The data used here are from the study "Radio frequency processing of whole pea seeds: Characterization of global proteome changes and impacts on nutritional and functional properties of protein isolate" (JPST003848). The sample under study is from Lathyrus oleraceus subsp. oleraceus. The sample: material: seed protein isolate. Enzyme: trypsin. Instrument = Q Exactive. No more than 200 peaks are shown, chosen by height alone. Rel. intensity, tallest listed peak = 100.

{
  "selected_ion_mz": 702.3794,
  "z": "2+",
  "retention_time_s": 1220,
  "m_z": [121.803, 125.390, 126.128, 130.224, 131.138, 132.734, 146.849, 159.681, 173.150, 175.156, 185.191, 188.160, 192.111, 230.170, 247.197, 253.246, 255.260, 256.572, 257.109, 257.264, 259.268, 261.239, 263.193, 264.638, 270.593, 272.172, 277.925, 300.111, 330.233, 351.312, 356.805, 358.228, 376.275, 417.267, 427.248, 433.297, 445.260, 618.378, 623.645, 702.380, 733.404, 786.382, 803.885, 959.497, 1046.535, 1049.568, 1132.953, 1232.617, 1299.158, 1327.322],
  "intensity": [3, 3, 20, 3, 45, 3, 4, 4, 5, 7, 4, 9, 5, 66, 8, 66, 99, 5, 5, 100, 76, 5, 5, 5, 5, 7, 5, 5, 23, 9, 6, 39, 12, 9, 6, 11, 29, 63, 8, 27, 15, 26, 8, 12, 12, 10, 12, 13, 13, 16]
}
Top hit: [TMT6plex]-QSPEDGQGK[TMT6plex] [0.99]
Modified residues: a TMT 6/10/11-plex tag on the N-terminus and a TMT 6/10/11-plex tag on K9
Formula: C53[13C]8H100N14[15N]2O21
Theoretical neutral mass: 1402.7458 Da
Explained intensity: 44%
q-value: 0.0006
From protein: Cupin type-1 domain-containing protein (KIW84_032049, A0A9D4XTC5)
Peptide ends: one end was not made by the enzyme
Matched peaks:
y1 +K[TMT6plex] 376.275
y2 +G 433.297
y4 +GQ 618.378
y5 +D 733.404
y7 +PE 959.497
y8 +S 1046.535
b1 +[TMT6plex]-Q 358.228
b2 +S 445.260
b5 +PED 786.382
b2-H2O 427.248
a1 330.233
a2 417.267
precursor++ 702.380
tag ion 230.170
reporter ion 126.128
reporter ion 131.138